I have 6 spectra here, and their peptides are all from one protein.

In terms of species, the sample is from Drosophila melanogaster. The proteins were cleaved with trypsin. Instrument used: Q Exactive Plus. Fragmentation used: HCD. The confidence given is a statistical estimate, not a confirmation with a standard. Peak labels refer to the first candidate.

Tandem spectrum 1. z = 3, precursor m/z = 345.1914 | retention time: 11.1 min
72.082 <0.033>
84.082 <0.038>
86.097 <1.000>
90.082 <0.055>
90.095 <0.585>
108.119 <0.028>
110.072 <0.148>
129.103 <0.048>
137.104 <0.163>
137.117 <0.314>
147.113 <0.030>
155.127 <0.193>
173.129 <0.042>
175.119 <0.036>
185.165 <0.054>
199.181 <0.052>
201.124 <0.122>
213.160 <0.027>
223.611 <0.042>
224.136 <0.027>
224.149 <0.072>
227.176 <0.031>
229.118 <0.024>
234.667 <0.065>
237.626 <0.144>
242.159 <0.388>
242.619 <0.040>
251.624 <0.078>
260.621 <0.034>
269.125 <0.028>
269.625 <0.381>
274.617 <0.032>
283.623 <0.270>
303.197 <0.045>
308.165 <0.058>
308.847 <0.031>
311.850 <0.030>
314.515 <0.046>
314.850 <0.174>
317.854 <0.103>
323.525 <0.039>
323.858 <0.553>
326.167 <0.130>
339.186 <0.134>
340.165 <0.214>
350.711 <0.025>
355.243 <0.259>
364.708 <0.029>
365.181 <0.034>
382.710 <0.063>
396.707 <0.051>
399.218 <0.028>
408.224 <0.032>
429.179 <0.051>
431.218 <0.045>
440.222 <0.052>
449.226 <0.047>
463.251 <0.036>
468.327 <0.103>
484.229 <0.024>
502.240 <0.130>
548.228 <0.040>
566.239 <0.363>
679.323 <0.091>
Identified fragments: {"86.097": "imm. L/I", "110.072": "imm. H", "137.117": "y1-H2O", "155.127": "y1", "173.129": "internal IS-CO", "199.181": "internal LI-CO", "201.124": "internal IS", "224.149": "y2-H2O", "227.176": "internal LI", "234.667": "y4++", "242.159": "y2", "274.617": "b4-H2O++", "283.623": "b4++", "303.197": "y5++", "323.858": "parent-CH4SO+++", "339.186": "parent-H2O+++", "340.165": "b5++", "355.243": "y3", "365.181": "b3-CH4SO", "396.707": "b6++", "429.179": "b3", "431.218": "b7-H2O++", "440.222": "b7++", "468.327": "y4", "502.240": "b4-CH4SO", "548.228": "b4-H2O", "566.239": "b4", "679.323": "b5"}
ID: M[Oxidation]R[Label:13C(6)15N(4)]DHLISK[Label:13C(6)15N(2)] [0.99]

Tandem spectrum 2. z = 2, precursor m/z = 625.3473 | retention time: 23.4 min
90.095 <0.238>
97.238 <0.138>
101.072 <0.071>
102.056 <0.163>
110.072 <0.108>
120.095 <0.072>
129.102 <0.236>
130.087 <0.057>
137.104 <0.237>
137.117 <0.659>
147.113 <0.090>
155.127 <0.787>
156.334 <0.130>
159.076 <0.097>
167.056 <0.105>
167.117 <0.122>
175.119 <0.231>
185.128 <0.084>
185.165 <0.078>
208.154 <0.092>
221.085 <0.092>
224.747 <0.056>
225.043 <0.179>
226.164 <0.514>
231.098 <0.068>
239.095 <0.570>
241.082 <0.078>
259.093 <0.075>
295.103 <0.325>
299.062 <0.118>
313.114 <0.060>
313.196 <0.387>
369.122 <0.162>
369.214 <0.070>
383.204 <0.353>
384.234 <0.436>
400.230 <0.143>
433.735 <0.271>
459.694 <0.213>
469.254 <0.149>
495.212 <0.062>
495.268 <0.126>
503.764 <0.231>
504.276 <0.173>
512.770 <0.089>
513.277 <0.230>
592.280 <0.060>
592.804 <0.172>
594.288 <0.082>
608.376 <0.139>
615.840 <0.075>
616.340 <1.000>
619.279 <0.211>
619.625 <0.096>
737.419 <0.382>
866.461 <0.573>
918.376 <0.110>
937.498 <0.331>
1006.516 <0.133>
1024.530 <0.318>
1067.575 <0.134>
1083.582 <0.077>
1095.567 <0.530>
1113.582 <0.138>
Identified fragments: {"102.056": "imm. E", "137.117": "y1-H2O", "155.127": "y1", "159.076": "internal SA", "208.154": "y2-H2O", "226.164": "y2", "231.098": "internal EE-CO", "241.082": "internal EE-H2O", "259.093": "internal EE", "313.196": "y3", "369.214": "b7++", "384.234": "y4", "433.735": "b8++", "469.254": "b9++", "495.268": "y5-H2O", "503.764": "b10-H2O++", "512.770": "b10++", "513.277": "y5", "608.376": "b6", "616.340": "parent-H2O++", "737.419": "b7", "866.461": "b8", "937.498": "b9", "1006.516": "b10-H2O", "1024.530": "b10", "1067.575": "a11", "1083.582": "y11", "1095.567": "b11"}
ID: R[Label:13C(6)15N(4)]VLSAAEEASAK[Label:13C(6)15N(2)] [0.99]

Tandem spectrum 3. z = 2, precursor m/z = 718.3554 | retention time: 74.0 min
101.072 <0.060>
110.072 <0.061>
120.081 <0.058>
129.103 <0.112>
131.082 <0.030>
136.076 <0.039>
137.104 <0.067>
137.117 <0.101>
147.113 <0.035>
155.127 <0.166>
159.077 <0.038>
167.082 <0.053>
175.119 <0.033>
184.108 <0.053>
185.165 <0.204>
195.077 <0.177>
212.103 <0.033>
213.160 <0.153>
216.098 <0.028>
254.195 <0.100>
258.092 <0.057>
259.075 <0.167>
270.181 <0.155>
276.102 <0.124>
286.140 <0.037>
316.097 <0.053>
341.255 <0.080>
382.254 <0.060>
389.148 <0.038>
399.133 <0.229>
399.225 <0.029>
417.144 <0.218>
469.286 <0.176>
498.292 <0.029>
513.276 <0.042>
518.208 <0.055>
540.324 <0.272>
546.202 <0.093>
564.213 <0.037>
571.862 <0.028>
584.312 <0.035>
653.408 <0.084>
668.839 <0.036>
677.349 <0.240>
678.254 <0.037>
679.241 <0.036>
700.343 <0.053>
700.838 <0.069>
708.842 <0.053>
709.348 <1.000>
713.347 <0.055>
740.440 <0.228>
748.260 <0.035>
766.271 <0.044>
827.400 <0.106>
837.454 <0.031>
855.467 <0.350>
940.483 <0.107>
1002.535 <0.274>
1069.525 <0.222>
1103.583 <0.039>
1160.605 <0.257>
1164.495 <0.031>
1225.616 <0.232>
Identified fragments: {"101.072": "a1", "120.081": "imm. F", "131.082": "internal GT-CO", "137.117": "y1-H2O", "155.127": "y1", "159.077": "internal GT", "212.103": "b2-CH4SO", "216.098": "internal SQ", "254.195": "y2", "258.092": "b2-H2O", "259.075": "b2-NH3", "276.102": "b2", "316.097": "b3-NH3", "382.254": "y3", "417.144": "b4-NH3", "469.286": "y4", "540.324": "y5", "564.213": "b5-NH3", "653.408": "y6", "678.254": "b6-H2O", "679.241": "b6-NH3", "709.348": "parent-H2O++", "740.440": "y7", "766.271": "b7-NH3", "837.454": "y8-H2O", "855.467": "y8", "1002.535": "y9", "1103.583": "y10", "1160.605": "y11", "1164.495": "b11-H2O"}
ID: QM[Oxidation]GTFDSIASQVK[Label:13C(6)15N(2)] [0.99]

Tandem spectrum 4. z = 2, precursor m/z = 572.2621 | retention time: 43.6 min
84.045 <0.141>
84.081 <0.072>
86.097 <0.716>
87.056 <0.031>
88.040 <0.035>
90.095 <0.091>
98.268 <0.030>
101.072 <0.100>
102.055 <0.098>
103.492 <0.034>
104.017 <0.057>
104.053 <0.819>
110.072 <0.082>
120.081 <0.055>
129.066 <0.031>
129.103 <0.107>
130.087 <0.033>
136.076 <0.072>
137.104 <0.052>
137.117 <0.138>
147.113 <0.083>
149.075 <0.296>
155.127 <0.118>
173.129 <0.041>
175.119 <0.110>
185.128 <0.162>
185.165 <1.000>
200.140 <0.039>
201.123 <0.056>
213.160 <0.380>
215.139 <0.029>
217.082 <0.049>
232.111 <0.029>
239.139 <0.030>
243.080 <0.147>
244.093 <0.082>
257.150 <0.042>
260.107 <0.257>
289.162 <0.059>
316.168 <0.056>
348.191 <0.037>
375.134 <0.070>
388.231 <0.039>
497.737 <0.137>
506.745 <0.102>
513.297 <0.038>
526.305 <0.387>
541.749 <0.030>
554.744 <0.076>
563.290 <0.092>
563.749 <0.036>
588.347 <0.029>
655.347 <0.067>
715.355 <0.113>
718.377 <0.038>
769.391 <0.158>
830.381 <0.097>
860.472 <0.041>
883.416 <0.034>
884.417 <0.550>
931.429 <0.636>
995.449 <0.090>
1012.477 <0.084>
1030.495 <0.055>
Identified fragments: {"84.045": "imm. E-H2O", "86.097": "imm. L/I", "87.056": "imm. N", "88.040": "imm. D", "101.072": "imm. Q", "102.055": "imm. E", "104.053": "imm. M", "185.128": "y1", "232.111": "a2", "243.080": "b2-NH3", "244.093": "internal QD", "260.107": "b2", "316.168": "y2", "375.134": "b3", "497.737": "y8-H2O++", "506.745": "y8++", "526.305": "y4", "563.749": "parent-NH3++", "655.347": "y5", "769.391": "y6", "884.417": "y7", "995.449": "y8-NH3", "1012.477": "y8"}
ID: MQDNEPLMR[Label:13C(6)15N(4)] [0.99]

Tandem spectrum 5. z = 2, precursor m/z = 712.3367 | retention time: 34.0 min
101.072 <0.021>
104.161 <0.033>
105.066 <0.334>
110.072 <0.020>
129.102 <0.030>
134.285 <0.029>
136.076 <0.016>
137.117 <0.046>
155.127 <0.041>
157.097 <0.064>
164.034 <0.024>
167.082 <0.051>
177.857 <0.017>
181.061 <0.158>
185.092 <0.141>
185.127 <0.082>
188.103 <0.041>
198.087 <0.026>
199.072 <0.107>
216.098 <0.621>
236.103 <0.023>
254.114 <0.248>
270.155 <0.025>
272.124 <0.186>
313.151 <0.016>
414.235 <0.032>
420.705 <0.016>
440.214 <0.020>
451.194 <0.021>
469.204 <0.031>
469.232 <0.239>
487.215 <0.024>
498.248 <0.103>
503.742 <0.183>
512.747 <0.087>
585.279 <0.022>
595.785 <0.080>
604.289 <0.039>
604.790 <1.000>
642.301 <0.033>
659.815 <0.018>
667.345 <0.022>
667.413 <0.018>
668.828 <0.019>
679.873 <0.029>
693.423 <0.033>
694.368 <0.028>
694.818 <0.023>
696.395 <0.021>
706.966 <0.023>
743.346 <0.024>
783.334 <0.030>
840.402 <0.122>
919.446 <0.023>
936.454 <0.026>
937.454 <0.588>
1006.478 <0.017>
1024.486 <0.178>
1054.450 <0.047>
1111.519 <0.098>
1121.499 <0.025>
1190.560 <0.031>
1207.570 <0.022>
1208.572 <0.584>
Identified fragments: {"101.072": "imm. Q", "137.117": "y1-H2O", "155.127": "y1", "157.097": "internal PS-CO", "167.082": "internal PS-H2O", "185.092": "internal PS", "188.103": "a2", "198.087": "b2-H2O", "199.072": "b2-NH3", "216.098": "b2", "254.114": "internal PSS-H2O", "270.155": "y2", "272.124": "internal PSS", "313.151": "b3", "420.705": "y8++", "440.214": "internal PPTGS", "469.204": "b5-H2O", "469.232": "y9++", "487.215": "b5", "498.248": "y4", "503.742": "y10-H2O++", "512.747": "y10++", "585.279": "y5", "595.785": "y12-H2O++", "604.790": "y12++", "642.301": "y6", "659.815": "y13-H2O++", "743.346": "y7", "840.402": "y8", "919.446": "y9-H2O", "937.454": "y9", "1006.478": "y10-H2O", "1024.486": "y10", "1111.519": "y11", "1190.560": "y12-H2O", "1208.572": "y12"}
ID: SQPSSPPTGSPMDK[Label:13C(6)15N(2)] [0.99]

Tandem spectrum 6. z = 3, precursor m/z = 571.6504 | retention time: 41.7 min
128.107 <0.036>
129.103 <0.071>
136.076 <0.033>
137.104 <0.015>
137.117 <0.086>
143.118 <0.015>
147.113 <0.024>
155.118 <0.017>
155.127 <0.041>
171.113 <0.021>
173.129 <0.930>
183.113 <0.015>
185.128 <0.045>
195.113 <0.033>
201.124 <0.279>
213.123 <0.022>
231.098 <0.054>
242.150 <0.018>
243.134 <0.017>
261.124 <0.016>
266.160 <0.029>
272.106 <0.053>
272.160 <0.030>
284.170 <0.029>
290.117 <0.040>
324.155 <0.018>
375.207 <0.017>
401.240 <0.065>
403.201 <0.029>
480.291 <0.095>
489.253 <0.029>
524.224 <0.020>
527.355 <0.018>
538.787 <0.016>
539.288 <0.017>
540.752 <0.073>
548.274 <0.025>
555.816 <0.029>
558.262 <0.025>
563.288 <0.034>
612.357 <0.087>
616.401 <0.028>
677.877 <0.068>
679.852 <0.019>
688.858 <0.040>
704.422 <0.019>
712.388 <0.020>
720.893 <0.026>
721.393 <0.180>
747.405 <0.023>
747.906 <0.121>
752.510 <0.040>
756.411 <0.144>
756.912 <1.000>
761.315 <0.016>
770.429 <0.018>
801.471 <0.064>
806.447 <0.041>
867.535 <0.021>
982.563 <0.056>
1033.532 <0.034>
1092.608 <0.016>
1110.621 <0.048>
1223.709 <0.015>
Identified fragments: {"137.117": "y1-H2O", "143.118": "internal VA-CO", "155.127": "y1", "171.113": "internal VA", "173.129": "a2", "183.113": "b2-H2O", "201.124": "b2", "242.150": "internal IQ", "266.160": "y2-H2O", "272.106": "internal ASM-H2O", "272.160": "b3", "284.170": "y2", "290.117": "internal ASM", "403.201": "internal ASMI", "480.291": "y4", "555.816": "y9++", "612.357": "y10++", "616.401": "y5", "677.877": "y11++", "712.388": "y12-H2O++", "721.393": "y12++", "747.906": "y13-H2O++", "752.510": "y6", "756.912": "y13++", "806.447": "y14++", "867.535": "y7", "982.563": "y8", "1092.608": "y9-H2O", "1110.621": "y9", "1223.709": "y10"}
ID: TVASMIQDDK[Label:13C(6)15N(2)]K[Label:13C(6)15N(2)]PVEK[Label:13C(6)15N(2)] [0.99]

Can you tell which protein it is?
Signal recognition particle receptor subunit alpha homolog (SrpRalpha, Q9U5L1).

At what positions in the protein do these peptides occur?
RVLSAAEEASAK (112-123), TVASMIQDDKKPVEK (143-157), SQPSSPPTGSPMDK (170-183), MRDHLISK (322-329), QMGTFDSIASQVK (351-363), MQDNEPLMR (502-510).

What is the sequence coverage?
The protein has 614 residues and they cover 71 of them (12%).